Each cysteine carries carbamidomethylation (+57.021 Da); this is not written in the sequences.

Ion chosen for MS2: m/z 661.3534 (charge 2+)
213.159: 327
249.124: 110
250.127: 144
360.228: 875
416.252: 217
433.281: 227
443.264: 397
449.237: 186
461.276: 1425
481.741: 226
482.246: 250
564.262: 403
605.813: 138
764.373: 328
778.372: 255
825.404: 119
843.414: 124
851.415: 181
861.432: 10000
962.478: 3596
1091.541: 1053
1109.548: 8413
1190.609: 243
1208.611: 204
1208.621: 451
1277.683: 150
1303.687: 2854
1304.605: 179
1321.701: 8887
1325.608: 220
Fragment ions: 449.237 y5, 564.262 y6, 764.373 y7, 861.432 y8, 962.478 y9, 481.741 y9^2, 1109.548 y10, 1208.611 y11, 213.159 b2, 360.228 b3, 461.276 b4, 843.414 y8-18, 1091.541 y10-18, 1190.609 y11-18, 443.264 b4-18, 433.281 a4, 1321.701 precursor, 249.124 internal FT, 482.246 y9^2 isotope
Assignment: LVFTPK(+72.02)DGSSAK (fairly confident)
Mods: lactylation on K6 | Monoisotopic mass: 1320.6925 Da | Cleavages seen: 7 of 11 | Taxon: Mus musculus | Order not fixed by the main ion series: G8-K12

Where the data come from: In terms of species, the sample is from Mus musculus. Experimental condition: material: kidney. Proteolysis was carried out with trypsin. Acquisition was done on timsTOF Pro. Fragment peaks have been charge-reduced to 1+ wherever their charge could be determined.